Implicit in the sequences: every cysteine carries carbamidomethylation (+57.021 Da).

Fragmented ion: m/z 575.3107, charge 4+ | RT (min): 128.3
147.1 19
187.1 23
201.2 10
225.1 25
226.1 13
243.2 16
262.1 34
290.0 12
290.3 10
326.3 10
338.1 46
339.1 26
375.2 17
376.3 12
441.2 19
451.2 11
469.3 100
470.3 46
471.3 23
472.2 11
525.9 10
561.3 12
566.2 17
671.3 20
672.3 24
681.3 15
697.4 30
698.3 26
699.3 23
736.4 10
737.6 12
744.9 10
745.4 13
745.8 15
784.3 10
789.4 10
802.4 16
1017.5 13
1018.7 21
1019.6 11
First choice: HSLMPMLETLKTQVQSVIDK
Confidence: 0.99
Could also be: none close
Calculated monoisotopic mass: 2297.2123 Da
Precursor mass error: +0.6 ppm
Explained intensity: 44%
Bond coverage: 11 of 19
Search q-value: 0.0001
Protein: Apolipoprotein A-I (Apoa1, Q00623)
Protein positions: 237-256
Organism: Mus musculus
Observed mass: 2297.214 Da
Order taken from the database: H1-S2, E8-K11, T12-Q15, S16-V17
Fragment ions: y1 (147.1), b2 (225.1), y2 (262.1), b3 (338.1), y3 (375.2), a4 (441.2), b4-H2O (451.2), b4 (469.3), y5 (561.3), b5 (566.2), b6 (697.4), y13++ (744.9), y9 (1017.5)

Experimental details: The sample was taken from Mus musculus. Digestion of the proteins employed trypsin. Fragments were measured at unit resolution, so match them within 0.5 m/z.